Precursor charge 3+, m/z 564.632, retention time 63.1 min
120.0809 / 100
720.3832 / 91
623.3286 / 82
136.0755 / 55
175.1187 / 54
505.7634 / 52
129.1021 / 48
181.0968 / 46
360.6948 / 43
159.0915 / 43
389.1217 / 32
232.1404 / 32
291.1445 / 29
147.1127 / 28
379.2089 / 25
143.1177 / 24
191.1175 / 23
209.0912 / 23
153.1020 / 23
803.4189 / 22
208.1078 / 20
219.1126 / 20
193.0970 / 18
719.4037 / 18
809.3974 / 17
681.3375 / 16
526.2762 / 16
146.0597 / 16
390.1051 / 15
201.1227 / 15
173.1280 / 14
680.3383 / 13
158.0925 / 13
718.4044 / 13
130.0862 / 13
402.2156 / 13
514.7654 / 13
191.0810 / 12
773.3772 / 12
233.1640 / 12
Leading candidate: KNWC[+57.0215]ALITETAGSLK - possible, 60%
Observed mass: 1690.874 Da
Peak labels: 129.1021 y1-18, 130.0862 y1-17, 147.1127 y1, 159.0915 imm W, 623.3286 y12-18^2+, 773.3772 b6

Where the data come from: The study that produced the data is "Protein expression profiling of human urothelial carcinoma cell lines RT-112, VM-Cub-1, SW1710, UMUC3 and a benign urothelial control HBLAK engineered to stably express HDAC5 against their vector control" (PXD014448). The sample material stems from Homo sapiens. The study examines how stable lentiviral overexpression of HDAC5 changes the proteome of four urothelial carcinoma cell lines (RT112, VM-Cub-1, SW1710, UM-UC-3), each compared with its vector-only control. A benign immortalized urothelial cell line (HBLAK) with vector only was included as a non-cancerous reference. Sample details: strain: SW1710; material: cultured cells; genotype: HDAC5 overexpression (lentiviral); health: urothelial carcinoma; medium: DMEM GlutaMAX with 10% fetal calf serum. enzyme=trypsin. The mass spectrometer used was Q Exactive, with HCD as the fragmentation method.